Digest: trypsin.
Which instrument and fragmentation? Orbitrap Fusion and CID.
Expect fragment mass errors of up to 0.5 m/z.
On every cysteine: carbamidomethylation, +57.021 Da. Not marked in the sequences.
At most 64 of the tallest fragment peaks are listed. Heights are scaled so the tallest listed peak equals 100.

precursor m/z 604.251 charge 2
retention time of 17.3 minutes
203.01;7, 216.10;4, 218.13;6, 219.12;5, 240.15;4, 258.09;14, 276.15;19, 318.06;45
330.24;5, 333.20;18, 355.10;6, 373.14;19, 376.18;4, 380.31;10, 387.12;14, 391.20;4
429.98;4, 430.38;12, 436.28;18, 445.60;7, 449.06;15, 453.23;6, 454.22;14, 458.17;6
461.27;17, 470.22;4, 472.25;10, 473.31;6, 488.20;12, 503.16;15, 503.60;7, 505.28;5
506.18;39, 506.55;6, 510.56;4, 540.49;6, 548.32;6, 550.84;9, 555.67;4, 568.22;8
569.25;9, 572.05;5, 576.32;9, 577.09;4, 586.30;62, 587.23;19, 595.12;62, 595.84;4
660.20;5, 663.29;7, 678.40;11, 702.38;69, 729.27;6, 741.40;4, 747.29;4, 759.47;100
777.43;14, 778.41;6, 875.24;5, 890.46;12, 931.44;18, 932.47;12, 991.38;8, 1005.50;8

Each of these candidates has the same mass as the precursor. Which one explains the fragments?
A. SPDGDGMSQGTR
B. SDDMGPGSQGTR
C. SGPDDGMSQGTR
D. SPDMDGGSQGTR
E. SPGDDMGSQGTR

B, which is SDDMGPGSQGTR.

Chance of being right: 0.99
Peak annotations: b2 at 203.01 | y2-H2O at 258.09 | y2 at 276.15 | b3 at 318.06 | y3 at 333.20 | y8^2+ at 380.31 | b4 at 449.06 | y4 at 461.27 | b5-H2O at 488.20 | y10^2+ at 503.16 | b5 at 506.18 | y5 at 548.32 | parent-H2O^2+ at 595.12 | b7 at 660.20 | y7 at 702.38 | b8-H2O at 729.27 | y8-H2O at 741.40 | b8 at 747.29 | y8 at 759.47 | b9 at 875.24 | y9 at 890.46 | y10 at 1005.50